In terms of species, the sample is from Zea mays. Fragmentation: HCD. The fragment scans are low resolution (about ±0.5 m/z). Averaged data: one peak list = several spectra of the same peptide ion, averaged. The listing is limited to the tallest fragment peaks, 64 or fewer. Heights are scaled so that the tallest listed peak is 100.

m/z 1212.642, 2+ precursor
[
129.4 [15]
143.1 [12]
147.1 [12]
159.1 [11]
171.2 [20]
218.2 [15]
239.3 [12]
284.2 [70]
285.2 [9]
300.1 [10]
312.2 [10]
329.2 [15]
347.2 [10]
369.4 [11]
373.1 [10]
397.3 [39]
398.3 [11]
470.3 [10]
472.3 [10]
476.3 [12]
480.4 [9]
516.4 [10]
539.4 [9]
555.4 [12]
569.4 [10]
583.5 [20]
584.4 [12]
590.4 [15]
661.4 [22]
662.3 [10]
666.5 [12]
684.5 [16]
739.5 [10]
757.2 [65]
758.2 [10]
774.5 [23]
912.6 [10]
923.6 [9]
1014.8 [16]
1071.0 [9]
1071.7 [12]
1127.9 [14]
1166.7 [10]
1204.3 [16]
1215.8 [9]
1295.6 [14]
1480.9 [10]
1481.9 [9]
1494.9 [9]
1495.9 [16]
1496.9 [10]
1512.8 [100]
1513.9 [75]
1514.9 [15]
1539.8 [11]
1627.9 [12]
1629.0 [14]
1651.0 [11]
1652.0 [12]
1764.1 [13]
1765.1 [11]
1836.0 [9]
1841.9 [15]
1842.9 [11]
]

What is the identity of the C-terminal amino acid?
It is lysine (K).

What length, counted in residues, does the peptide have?
22 amino acid residues.

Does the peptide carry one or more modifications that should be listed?
No modifications to list.

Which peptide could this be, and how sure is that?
{"AVILWTLDPAERDAVLANEEAK": "secure"}

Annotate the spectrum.
1512.8: y14; 1513.9: y14 13C; 284.2: b3; 757.2: y14²⁺; 397.3: b4; 774.5: y7; 661.4: y6; 583.5: b5; 171.2: b2; 1495.9: y14-NH3; 1014.8: y18²⁺; 684.5: b6; 218.2: y2; 590.4: y5; 1841.9: y17; 329.2: y3-H2O; 1127.9: y20²⁺; 1629.0: y15 13C; 1764.1: b16; 143.1: a2; 476.3: y4; 555.4: a5; 1627.9: y15; 1652.0: b15 13C; 666.5: b6-H2O; 147.1: y1; 398.3: b4 13C; 1651.0: b15; 369.4: a4; 1842.9: y17 13C; 159.1: Imm-W; 1765.1: b16 13C; 912.6: b8; 1496.9: y14-NH3 13C; 347.2: y3; 662.3: y6 13C; 1480.9: b13; 1215.8: y11; 1481.9: b13 13C

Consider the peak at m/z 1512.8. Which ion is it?
m/z 1512.8 is due to y14, that is, the last 14 residues (PAERDAVLANEEAK), charge 1+.

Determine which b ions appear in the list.
b2, b3, b4, b5, b6, b8, b13, b15 and b16.